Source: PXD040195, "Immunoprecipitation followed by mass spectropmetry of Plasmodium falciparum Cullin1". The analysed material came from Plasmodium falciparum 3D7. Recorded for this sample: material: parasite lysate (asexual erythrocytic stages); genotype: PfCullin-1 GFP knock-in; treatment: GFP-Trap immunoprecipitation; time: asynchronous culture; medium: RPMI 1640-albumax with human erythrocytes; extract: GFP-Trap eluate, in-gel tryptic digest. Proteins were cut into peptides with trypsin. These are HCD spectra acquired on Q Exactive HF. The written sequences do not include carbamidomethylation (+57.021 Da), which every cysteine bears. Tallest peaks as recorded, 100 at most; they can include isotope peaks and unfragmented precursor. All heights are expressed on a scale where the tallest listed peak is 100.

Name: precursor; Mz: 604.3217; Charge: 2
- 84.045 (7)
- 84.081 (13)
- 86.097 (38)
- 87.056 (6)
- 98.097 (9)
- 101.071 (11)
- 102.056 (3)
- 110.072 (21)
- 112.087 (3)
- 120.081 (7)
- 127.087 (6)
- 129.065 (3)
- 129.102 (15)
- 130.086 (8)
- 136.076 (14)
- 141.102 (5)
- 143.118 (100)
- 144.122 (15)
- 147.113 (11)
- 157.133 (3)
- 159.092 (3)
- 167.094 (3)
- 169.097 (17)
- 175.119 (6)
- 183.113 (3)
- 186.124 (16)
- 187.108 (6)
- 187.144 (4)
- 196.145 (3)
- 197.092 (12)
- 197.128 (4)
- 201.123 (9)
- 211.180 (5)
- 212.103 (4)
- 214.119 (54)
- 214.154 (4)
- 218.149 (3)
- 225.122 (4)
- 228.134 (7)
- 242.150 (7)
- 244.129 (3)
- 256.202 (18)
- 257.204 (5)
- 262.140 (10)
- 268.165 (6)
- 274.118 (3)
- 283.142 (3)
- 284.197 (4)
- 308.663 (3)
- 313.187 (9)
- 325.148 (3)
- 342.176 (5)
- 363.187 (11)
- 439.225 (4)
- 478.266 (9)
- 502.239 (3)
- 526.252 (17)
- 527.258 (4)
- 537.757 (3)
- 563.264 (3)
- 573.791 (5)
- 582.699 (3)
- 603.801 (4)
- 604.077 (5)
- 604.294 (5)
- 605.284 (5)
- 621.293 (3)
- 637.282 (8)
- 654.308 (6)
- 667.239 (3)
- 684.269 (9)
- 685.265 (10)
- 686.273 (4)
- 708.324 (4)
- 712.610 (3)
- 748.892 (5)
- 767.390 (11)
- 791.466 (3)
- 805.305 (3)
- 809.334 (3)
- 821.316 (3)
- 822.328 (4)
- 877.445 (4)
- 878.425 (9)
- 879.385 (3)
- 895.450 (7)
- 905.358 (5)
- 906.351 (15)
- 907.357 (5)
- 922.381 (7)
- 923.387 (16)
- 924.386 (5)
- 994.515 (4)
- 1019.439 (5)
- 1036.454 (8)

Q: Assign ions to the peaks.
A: 84.045 immonium Q-NH3, 84.081 immonium K-NH3, 86.097 immonium L/I, 87.056 immonium N, 101.071 immonium Q, 129.102 y(1)-H2O+, 130.086 y(1)-NH3+, 136.076 immonium Y, 147.113 y(1)+, 186.124 a(2)+, 197.092 b(2)-NH3+, 214.119 b(2)+, 244.129 y(2)-H2O+, 262.140 y(2)+, 313.187 b(3)+, 342.176 int(NVQ), 363.187 y(3)+, 439.225 y(7)-H2O++, 526.252 y(4)+, 527.258 y(4)+ isotope, 637.282 y(5)-NH3+, 654.308 y(5)+, 767.390 y(6)+, 877.445 y(7)-H2O+, 878.425 y(7)-NH3+, 895.450 y(7)+, 994.515 y(8)+

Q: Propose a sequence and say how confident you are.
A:
#1 VNVQIQYTDK (0.99)

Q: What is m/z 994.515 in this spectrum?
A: Peak m/z 994.515 -> y(8)+: the last 8 residues (VQIQYTDK), charge 1+.

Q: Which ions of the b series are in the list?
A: b2 and b3.

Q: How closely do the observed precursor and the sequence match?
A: Using the theoretical m/z of 604.3195, one obtains an error of +3.6 ppm.

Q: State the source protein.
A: Translation elongation factor P/YeiP central domain-containing protein (PF3D7_0913400, Q8I318), residues 99 to 108.